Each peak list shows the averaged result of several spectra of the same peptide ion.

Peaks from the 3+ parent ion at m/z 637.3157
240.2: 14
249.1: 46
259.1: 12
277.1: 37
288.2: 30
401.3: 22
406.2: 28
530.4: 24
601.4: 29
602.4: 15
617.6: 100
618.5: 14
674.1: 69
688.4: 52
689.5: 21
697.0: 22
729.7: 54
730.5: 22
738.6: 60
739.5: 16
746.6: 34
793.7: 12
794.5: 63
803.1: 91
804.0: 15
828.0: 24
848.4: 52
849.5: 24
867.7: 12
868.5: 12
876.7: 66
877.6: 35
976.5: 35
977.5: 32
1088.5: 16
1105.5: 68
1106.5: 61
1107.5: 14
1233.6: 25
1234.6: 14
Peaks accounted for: y2 288.2, y3 401.3, y4 530.4, y5 601.4, y5 13C 602.4, y10^2 617.6, y11^2 674.1, y6 688.4, y6 13C 689.5, y12^2 738.6, y13^2 803.1, y7 848.4, y7 13C 849.5, y14^2 876.7, y8 976.5, y9-NH3 1088.5, y9 1105.5, y9 13C 1106.5, y10 1233.6, y10 13C 1234.6
Ranking:
1) SAFEELKEQC[+57.0215]SAELLR, near certain
Mods: carbamidomethylation on C10
Molecular formula: C81H132N22O29S
Monoisotopic mass: 1908.9251 Da
Explained intensity: 63%
Bond coverage: 13 of 15
From protein: Iron-sulfur cluster carrier protein (mrp, P0AF08)
Residues: 61-76
Residues the ladder does not order: S1-A2, L15-R16

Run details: The sample was sourced from Escherichia coli. The technique used to fragment the peptides was HCD. Fragment tolerance: 0.5 m/z.